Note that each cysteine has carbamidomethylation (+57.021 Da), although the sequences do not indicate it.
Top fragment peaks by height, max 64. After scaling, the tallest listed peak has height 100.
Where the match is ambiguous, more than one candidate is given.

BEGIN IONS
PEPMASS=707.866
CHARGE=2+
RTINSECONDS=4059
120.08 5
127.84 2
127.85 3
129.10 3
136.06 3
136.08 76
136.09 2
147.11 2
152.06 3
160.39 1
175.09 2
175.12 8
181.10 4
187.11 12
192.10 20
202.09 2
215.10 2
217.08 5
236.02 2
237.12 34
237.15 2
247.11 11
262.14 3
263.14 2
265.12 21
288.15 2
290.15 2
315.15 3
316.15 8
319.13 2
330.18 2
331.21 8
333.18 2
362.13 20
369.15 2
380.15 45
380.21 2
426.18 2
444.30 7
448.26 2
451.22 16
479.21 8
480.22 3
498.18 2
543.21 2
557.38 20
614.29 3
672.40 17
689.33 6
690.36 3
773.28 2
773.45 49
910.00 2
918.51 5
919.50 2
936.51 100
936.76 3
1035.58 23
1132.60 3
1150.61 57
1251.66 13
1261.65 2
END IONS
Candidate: YTDVYTDILGVR (prob. 99%)
Chemical formula: C64H99N15O21
Matched intensity: 84%
Bonds covered: 10 of 11
Protein match: deoxyribose-phosphate aldolase (AO090020000341, Q2U4H5)
Residues: 136-147
Taxon: Aspergillus oryzae
Observed mass: 1413.717 Da
Peak labels:
  175.12 y1+
  331.21 y3+
  444.30 y4+
  557.38 y5+
  672.40 y6+
  773.45 y7+
  936.51 y8+
  1035.58 y9+
  1150.61 y10+
  1251.66 y11+
  265.12 b2+
  380.15 b3+
  479.21 b4+
  918.51 y8-H2O+
  1132.60 y10-H2O+
  247.11 b2-H2O+
  362.13 b3-H2O+
  237.12 a2+
  451.22 a4+
  187.11 int(DV-CO)
  215.10 int(DV)
  217.08 int(TD)
  263.14 int(VY)
  316.15 int(TDV)
  136.08 imm Y

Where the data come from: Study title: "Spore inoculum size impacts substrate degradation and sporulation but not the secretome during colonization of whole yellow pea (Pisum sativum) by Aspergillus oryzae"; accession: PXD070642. The study covers Lathyrus oleraceus and Aspergillus oryzae RIB40. Digestion was done with trypsin. Spectrometer: Orbitrap Exploris 480.